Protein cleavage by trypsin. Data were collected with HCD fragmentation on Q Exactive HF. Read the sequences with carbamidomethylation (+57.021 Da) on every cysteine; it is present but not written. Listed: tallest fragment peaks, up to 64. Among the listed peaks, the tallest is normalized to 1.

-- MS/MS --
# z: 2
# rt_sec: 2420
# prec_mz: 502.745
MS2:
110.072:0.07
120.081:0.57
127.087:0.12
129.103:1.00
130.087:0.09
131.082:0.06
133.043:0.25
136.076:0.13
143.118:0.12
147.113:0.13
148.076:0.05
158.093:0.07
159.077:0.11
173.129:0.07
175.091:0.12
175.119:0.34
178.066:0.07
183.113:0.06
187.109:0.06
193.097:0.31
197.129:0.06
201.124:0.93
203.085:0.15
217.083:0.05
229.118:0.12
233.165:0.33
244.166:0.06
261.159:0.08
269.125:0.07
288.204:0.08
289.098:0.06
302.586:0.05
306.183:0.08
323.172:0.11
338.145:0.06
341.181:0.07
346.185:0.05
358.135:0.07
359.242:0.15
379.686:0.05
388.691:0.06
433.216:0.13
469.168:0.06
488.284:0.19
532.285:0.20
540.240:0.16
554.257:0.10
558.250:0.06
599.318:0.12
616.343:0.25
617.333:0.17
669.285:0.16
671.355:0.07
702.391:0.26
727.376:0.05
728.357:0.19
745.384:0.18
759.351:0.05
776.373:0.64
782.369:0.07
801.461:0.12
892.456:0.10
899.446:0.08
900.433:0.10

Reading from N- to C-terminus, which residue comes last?
Arginine, R.

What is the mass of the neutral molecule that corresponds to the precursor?
1003.475 Da. Working: subtract the proton mass 1.00728 from the m/z, then multiply by 2.

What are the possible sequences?
#1 DICQEALR - 99%

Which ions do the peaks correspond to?
- imm C(cam), 133.04
- y1-NH3, 158.09
- y1, 175.12
- a2, 201.12
- b2, 229.12
- y2, 288.20
- y3, 359.24
- y6-H2O++, 379.69
- y6++, 388.69
- y4, 488.28
- y5-NH3, 599.32
- y5, 616.34
- y6-NH3, 759.35
- y6, 776.37

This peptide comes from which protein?
Phenoloxidase-activating factor 2 (GEV33_014639, A0A8J6H5A7), residues 301 to 308 (not unique: other genes encoding it, 4).